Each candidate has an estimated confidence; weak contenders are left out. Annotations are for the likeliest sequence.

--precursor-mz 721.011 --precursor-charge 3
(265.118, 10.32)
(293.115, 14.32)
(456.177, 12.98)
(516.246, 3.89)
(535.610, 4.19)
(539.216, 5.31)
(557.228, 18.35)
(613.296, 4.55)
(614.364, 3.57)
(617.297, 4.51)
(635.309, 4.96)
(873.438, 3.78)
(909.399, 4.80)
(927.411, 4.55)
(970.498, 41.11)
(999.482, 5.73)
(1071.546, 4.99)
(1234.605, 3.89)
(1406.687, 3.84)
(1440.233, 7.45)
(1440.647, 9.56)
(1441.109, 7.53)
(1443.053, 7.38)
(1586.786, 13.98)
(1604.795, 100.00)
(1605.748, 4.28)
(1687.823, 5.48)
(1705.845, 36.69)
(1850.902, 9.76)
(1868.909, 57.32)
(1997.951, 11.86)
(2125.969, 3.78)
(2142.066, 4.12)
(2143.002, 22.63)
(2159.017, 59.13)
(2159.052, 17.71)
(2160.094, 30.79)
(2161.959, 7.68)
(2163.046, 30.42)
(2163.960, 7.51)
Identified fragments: 614.364: y5, 873.438: y8, 970.498: y9, 1071.546: y10, 1234.605: y11, 1406.687: y13, 1604.795: y15, 1705.845: y16, 1868.909: y17, 1997.951: y18, 999.482: y18++, 293.115: b2, 456.177: b3, 557.228: b4, 927.411: b8, 1586.786: y15-H2O, 1687.823: y16-H2O, 1850.902: y17-H2O, 539.216: b4-H2O, 909.399: b8-H2O, 265.118: a2, 613.296: int(PSGDQK), 635.309: int(PTATYT)
Best candidate: YEYTPTATYTPSGDQKPNK [0.99]
PTMs: none | Elemental formula: C96H141N23O34 | Theoretical neutral mass: 2160.0011 Da | Intensity explained: 62% | Backbone bonds with an ion: 10 of 18 | Observed mass: 2160.011 Da | Order not fixed by the main ion series: P5-T6, A7-T8, S12-D14, Q15-K19

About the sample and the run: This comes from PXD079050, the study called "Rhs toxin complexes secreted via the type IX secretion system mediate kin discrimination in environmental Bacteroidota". Source organism: Chryseobacterium nematophagum. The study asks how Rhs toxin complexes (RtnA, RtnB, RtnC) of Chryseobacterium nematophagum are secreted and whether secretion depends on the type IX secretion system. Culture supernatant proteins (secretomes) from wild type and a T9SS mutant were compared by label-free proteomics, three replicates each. Sample details: material: culture supernatant (secreted proteins); time: overnight culture; extract: TCA precipitation. The proteins were cleaved with trypsin. Measured on timsTOF HT.